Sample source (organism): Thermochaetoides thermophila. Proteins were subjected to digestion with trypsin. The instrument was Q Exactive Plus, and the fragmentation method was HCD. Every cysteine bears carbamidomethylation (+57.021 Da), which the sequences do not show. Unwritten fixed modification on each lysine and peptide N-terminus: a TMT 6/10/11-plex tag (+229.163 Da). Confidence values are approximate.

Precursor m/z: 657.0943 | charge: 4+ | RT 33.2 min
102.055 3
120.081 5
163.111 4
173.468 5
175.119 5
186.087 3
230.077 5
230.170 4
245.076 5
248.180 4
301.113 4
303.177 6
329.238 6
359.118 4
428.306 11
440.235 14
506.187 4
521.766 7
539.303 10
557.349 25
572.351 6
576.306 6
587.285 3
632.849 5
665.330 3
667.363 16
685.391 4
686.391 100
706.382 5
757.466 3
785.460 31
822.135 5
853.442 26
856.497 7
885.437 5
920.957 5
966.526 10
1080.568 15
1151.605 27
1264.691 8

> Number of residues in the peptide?
It has 21 residues.

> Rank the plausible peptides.
VVEEVAGGDEFIANLWQVHQR (0.99)

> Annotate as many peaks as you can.
175.12 = y1; 303.18 = y2; 440.24 = y3; 539.30 = y4; 667.36 = y5; 853.44 = y6; 966.53 = y7; 1080.57 = y8; 1151.61 = y9; 576.31 = y9^2; 1264.69 = y10; 632.85 = y10^2; 706.38 = y11^2; 885.44 = y15^2; 920.96 = y16^2; 329.24 = b1; 428.31 = b2; 557.35 = b3; 686.39 = b4; 785.46 = b5; 856.50 = b6; 757.47 = a5; 186.09 = int AN; 230.08 = int GGD; 245.08 = int DE; 301.11 = int AGGD; 359.12 = int GGDE; 102.06 = immonium E; 120.08 = immonium F; 230.17 = intact tag